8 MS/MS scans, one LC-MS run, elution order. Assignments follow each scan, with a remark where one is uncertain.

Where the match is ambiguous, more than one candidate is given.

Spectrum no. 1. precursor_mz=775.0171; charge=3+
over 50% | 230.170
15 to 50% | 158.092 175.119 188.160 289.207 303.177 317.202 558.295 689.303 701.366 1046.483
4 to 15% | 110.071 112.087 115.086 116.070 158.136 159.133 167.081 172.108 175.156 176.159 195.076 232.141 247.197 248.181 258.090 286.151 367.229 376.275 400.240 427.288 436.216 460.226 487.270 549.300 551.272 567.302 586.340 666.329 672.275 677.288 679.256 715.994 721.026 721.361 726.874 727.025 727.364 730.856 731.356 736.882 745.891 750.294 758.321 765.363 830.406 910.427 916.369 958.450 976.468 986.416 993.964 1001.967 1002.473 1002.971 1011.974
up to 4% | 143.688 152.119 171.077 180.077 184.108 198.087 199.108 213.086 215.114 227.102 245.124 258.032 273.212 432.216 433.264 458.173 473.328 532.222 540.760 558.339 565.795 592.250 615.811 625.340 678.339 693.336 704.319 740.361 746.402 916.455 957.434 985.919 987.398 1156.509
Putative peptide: [+229.1629]-SM[+15.9949]SVDETDK[+229.1629]S[+79.9663]PC[+57.0215]EAGR (98%)
Molecular formula: C84[13C]8H154N23[15N]2O38PS2
Species: Homo sapiens
Precursor neutral mass: 2322.029 Da
Residues whose order the peaks leave open: M2-S3, V4-D5, E6-S10
Matched peaks: imm R-NH3 at 112.087 | y(1)-NH3 at 158.092 | y(1) at 175.119 | y(2)-NH3 at 215.114 | intact tag at 230.170 | y(2) at 232.141 | y(3)-NH3 at 286.151 | a(1) at 289.207 | y(3) at 303.177 | b(1) at 317.202 | b(2)-CH4SO at 400.240 | y(4) at 432.216 | int. PC[+57.0215]EA at 458.173 | b(3)-CH4SO at 487.270 | b(3) at 551.272 | y(8)-H3PO4++ at 558.295 | b(4)-CH4SO at 586.340 | y(5) at 592.250 | y(9)-H3PO4++ at 615.811 | y(10)-H3PO4++ at 666.329 | y(6)-NH3 at 672.275 | y(6) at 689.303 | b(5)-CH4SO at 701.366 | y(11)-H3PO4++ at 730.856 | y(7)-H3PO4 at 758.321 | b(5) at 765.363 | b(6)-CH4SO at 830.406 | b(8)-CH4SO at 1046.483

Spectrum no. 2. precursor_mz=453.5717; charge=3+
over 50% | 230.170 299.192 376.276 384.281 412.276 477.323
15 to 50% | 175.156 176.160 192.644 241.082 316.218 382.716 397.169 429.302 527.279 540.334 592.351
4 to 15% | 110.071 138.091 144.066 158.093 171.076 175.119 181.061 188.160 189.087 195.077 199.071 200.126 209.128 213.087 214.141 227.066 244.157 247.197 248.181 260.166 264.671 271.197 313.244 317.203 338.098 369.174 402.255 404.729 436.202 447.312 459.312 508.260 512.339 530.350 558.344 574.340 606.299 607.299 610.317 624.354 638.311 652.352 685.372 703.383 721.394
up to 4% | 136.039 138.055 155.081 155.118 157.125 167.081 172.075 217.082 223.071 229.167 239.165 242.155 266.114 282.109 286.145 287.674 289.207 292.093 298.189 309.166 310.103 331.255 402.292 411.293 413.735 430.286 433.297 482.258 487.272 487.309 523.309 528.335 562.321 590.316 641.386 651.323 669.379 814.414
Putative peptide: [+229.1629]-S[+79.9663]IQEDTK[+229.1629] (99%)
Molecular formula: C49[13C]8H98N11[15N]2O22P
Species: Homo sapiens
Precursor neutral mass: 1357.693 Da
Residues whose order the peaks leave open: I2-Q3
Matched peaks: intact tag at 230.170 | y(2)++ at 239.165 | y(3)-H2O++ at 287.674 | a(1) at 369.174 | y(1) at 376.276 | b(1) at 397.169 | b(2)-H3PO4 at 412.276 | y(2)-H2O at 459.312 | y(2) at 477.323 | a(2) at 482.258 | b(3)-H3PO4 at 540.334 | y(3)-H2O at 574.340 | y(3) at 592.351 | a(3) at 610.317 | b(3) at 638.311 | b(4)-H3PO4 at 669.379 | y(4)-H2O at 703.383 | y(4) at 721.394

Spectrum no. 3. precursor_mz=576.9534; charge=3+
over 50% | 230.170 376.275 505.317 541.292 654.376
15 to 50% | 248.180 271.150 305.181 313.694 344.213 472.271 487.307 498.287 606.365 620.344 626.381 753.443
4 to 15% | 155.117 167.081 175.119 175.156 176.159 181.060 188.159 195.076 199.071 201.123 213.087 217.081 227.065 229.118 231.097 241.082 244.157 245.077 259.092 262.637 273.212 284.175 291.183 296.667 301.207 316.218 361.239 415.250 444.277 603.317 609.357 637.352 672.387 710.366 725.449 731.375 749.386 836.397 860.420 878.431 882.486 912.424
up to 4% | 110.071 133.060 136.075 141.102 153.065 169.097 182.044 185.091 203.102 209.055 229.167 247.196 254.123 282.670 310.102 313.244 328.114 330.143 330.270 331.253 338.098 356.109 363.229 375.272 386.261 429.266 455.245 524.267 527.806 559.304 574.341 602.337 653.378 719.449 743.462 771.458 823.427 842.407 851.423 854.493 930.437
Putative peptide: [+229.1629]-ANT[+79.9663]PDSDITEK[+229.1629] (98%)
Molecular formula: C64[13C]8H120N15[15N]2O29P
Species: Homo sapiens
Precursor neutral mass: 1727.838 Da
Residues whose order the peaks leave open: T3-D7
Matched peaks: intact tag at 230.170 | y(2)-H2O++ at 244.157 | a(1) at 273.212 | b(1) at 301.207 | y(1) at 376.275 | b(2) at 415.250 | y(2)-H2O at 487.307 | b(3)-H3PO4 at 498.287 | y(2) at 505.317 | y(3) at 606.365 | b(5)-H3PO4 at 710.366 | y(4) at 719.449 | b(7)-H3PO4 at 912.424

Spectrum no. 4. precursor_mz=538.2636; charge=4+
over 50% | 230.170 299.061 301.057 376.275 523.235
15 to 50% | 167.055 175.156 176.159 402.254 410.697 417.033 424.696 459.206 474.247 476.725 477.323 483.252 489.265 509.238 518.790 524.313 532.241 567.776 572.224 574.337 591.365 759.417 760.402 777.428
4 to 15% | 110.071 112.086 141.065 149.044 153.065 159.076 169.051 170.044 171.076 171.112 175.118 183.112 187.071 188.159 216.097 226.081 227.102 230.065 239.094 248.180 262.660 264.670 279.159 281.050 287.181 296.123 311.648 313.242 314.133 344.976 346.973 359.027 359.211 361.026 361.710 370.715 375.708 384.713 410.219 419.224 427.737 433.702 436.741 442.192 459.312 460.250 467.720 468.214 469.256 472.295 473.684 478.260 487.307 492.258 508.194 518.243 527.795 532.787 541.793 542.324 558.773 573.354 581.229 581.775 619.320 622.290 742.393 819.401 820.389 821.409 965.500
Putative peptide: [+229.1629]-S[+79.9663]RS[+79.9663]PESQVIGENTK[+229.1629] (90%)
Molecular formula: C78[13C]8H148N22[15N]2O35P2
Species: Homo sapiens
Precursor neutral mass: 2149.025 Da
Residues whose order the peaks leave open: S1-E5, S6-Q7, V8-I9, G10-E11
Matched peaks: imm R-NH3 at 112.086 | intact tag at 230.170 | y(3)-H2O++ at 287.181 | int. PES-H2O at 296.123 | b(3)-H3PO4++ at 311.648 | int. PES at 314.133 | y(1) at 376.275 | b(5)-H3PO4++ at 424.696 | int. PESQ at 442.192 | y(2)-H2O at 459.312 | b(6)-H3PO4++ at 468.214 | b(5)++ at 473.684 | y(2) at 477.323 | b(6)-H2O++ at 508.194 | b(7)-H3PO4++ at 532.241 | b(7)-H2O++ at 572.224 | y(3)-H2O at 573.354 | y(3)-NH3 at 574.337 | b(7)++ at 581.229 | b(8)-H3PO4++ at 581.775 | y(3) at 591.365 | b(3)-H3PO4 at 622.290 | y(5)-H2O at 759.417 | y(5)-NH3 at 760.402 | y(5) at 777.428

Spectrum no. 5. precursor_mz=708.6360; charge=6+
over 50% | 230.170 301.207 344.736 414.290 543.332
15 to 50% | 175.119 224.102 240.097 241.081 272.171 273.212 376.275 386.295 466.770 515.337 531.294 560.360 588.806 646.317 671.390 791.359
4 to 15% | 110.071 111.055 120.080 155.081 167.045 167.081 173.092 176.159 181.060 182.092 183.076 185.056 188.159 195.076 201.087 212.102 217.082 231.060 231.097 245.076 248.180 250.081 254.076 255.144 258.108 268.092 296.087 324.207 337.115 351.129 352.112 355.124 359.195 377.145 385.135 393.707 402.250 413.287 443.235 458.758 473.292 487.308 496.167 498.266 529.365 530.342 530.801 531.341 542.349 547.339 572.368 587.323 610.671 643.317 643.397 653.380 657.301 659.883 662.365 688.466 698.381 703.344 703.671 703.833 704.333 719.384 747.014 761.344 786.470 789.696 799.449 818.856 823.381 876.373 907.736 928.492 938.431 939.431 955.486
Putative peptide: [+229.1629]-ALEQQEAES[+79.9663]DS[+79.9663]SDTEEK[+229.1629]DDDDDDEEDVGK[+229.1629]R (25%) or [+229.1629]-ALEQQEAES[+79.9663]DSS[+79.9663]DTEEK[+229.1629]DDDDDDEEDVGK[+229.1629]R (25%) or [+229.1629]-ALEQQEAESDS[+79.9663]S[+79.9663]DTEEK[+229.1629]DDDDDDEEDVGK[+229.1629]R (15%) or [+229.1629]-ALEQQEAES[+79.9663]DSSDT[+79.9663]EEK[+229.1629]DDDDDDEEDVGK[+229.1629]R (15%) or none of these (20%)
Positional isomers that this scan does not fully resolve.
Precursor neutral mass: 4245.772 Da
Matched peaks under the best match: int. EA-CO at 173.092 | y(1) at 175.119 | int. EA-H2O at 183.076 | int. EA at 201.087 | int. DT at 217.082 | intact tag at 230.170 | int. DD at 231.060 | int. TE at 231.097 | int. EQ-H2O at 240.097 | int. DE at 245.076 | int. EQ at 258.108 | a(1) at 273.212 | b(1) at 301.207 | y(4)++ at 344.736 | a(2) at 386.295 | y(5)++ at 402.250 | b(2) at 414.290 | y(6)++ at 466.770 | int. K[+229.1629]D at 473.292 | int. EK[+229.1629] at 487.308 | a(3) at 515.337 | y(7)++ at 531.294 | b(3) at 543.332 | y(3)-NH3 at 572.368 | y(8)++ at 588.806 | a(4) at 643.397 | y(9)++ at 646.317 | b(4)-H2O at 653.380 | b(4) at 671.390 | y(4) at 688.466 | int. K[+229.1629]DDD at 703.344 | y(14)+++ at 703.671 | y(10)++ at 703.833 | y(10)++ isotope at 704.333 | y(11)++ at 761.344 | y(5)-NH3 at 786.470 | y(16)+++ at 789.696 | b(5) at 799.449 | y(12)++ at 818.856 | y(17)+++ at 823.381 | y(13)++ at 876.373 | b(6) at 928.492

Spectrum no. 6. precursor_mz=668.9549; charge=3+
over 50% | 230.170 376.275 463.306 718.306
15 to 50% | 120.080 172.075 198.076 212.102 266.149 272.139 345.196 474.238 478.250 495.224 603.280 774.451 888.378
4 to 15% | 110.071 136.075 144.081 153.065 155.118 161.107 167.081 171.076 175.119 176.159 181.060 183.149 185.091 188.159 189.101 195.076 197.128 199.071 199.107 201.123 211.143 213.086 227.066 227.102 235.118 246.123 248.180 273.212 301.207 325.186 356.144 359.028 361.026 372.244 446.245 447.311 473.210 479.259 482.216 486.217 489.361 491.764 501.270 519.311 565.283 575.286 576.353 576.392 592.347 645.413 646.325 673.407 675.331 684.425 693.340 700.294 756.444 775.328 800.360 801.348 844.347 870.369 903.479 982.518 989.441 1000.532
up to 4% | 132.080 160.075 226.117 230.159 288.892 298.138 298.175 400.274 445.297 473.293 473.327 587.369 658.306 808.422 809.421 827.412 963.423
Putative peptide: [+229.1629]-DEEDTS[+79.9663]FES[+79.9663]LSK[+229.1629] (60%) or [+229.1629]-DEEDT[+79.9663]SFES[+79.9663]LSK[+229.1629] (35%)
Positional isomers that this scan does not fully resolve.
Species: Homo sapiens
Precursor neutral mass: 2003.843 Da
Matched peaks under the best match: imm F at 120.080 | intact tag at 230.170 | b(1) at 345.196 | y(1) at 376.275 | y(2)-H2O at 445.297 | a(2) at 446.245 | y(2) at 463.306 | b(2) at 474.238 | a(3) at 575.286 | y(3) at 576.392 | b(3) at 603.280 | y(4)-H3PO4 at 645.413 | b(4)-H2O at 700.294 | b(4) at 718.306 | y(5)-H3PO4 at 774.451 | b(5)-H2O at 801.348 | b(6)-H3PO4 at 888.378

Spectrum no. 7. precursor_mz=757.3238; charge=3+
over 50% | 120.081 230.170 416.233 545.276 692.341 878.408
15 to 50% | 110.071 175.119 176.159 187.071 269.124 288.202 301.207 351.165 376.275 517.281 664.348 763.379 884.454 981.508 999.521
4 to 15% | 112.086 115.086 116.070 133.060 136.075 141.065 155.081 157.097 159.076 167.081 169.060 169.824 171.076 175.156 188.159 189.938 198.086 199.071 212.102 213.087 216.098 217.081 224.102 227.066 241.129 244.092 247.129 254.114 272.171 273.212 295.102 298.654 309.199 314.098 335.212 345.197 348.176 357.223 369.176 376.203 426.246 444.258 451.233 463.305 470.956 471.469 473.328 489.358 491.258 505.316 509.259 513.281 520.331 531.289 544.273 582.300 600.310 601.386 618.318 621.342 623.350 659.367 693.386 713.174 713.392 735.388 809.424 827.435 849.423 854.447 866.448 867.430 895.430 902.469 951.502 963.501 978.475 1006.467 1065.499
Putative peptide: [+229.1629]-ADEFADQS[+79.9663]PGNLSSSS[+79.9663]LR (75%) or [+229.1629]-ADEFADQS[+79.9663]PGNLSSS[+79.9663]SLR (15%) or [+229.1629]-ADEFADQS[+79.9663]PGNLSS[+79.9663]SSLR (5%)
Positional isomers that this scan does not fully resolve.
Species: Homo sapiens
Precursor neutral mass: 2268.950 Da
Matched peaks under the best match: imm R-NH3 at 112.086 | imm F at 120.081 | int. PG at 155.081 | int. AD-CO at 159.076 | y(1) at 175.119 | int. AD at 187.071 | int. DQ-CO at 216.098 | intact tag at 230.170 | int. DQ at 244.092 | int. PGN at 269.124 | a(1) at 273.212 | y(2) at 288.202 | b(1) at 301.207 | y(3)-H3PO4 at 357.223 | b(2) at 416.233 | y(4)-H3PO4 at 444.258 | a(3) at 517.281 | y(5)-H3PO4 at 531.289 | b(3) at 545.276 | y(6)-H3PO4 at 618.318 | a(4) at 664.348 | b(4) at 692.341 | a(5) at 735.388 | b(5) at 763.379 | b(6) at 878.408 | y(9)-H3PO4 at 902.469 | a(7) at 978.475 | y(10)-H3PO4 at 999.521 | b(7) at 1006.467

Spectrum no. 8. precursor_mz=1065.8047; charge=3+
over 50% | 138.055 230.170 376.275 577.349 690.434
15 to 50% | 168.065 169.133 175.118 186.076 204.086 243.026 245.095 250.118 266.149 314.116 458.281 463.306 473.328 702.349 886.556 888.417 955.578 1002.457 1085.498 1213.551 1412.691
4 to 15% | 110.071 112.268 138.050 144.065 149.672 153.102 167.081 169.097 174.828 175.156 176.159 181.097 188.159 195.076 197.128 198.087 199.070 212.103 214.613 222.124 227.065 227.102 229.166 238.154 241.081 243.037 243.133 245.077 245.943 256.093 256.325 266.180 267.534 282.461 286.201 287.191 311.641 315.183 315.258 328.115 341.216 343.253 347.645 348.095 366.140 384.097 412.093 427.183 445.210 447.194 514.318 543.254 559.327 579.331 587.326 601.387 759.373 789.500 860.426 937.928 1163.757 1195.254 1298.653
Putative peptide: [+229.1629]-IDEDGENT[+79.9663]QIEDTEPM[+15.9949]S[+79.9663]PVLNSK[+229.1629] (90%) or [+229.1629]-IDEDGENTQIEDT[+79.9663]EPM[+15.9949]S[+79.9663]PVLNSK[+229.1629] (5%)
Positional isomers that this scan does not fully resolve.
Molecular formula: C121[13C]8H211N29[15N]2O56P2S
Species: Homo sapiens
Precursor neutral mass: 3194.392 Da
Residues whose order the peaks leave open: T8-S17
Matched peaks under the best match: intact tag at 230.170 | a(1) at 315.258 | b(1) at 343.253 | y(1) at 376.275 | int. PM[+15.9949]S[+79.9663] at 412.093 | b(2) at 458.281 | y(2) at 463.306 | a(3) at 559.327 | y(3) at 577.349 | b(3) at 587.326 | y(4) at 690.434 | b(4) at 702.349 | b(5) at 759.373 | y(5) at 789.500 | y(6) at 886.556 | b(6) at 888.417 | y(7)-H3PO4 at 955.578 | b(7) at 1002.457 | b(8)-H3PO4 at 1085.498 | b(9)-H3PO4 at 1213.551

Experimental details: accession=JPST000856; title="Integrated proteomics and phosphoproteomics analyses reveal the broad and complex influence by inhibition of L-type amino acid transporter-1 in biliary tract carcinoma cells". This sample is of Homo sapiens origin. Sample details: strain: KKU-100; material: biliary tract cancer cells; extract: IMAC phosphopeptide enrichment. Digestion: trypsin. These spectra were measured on Q Exactive.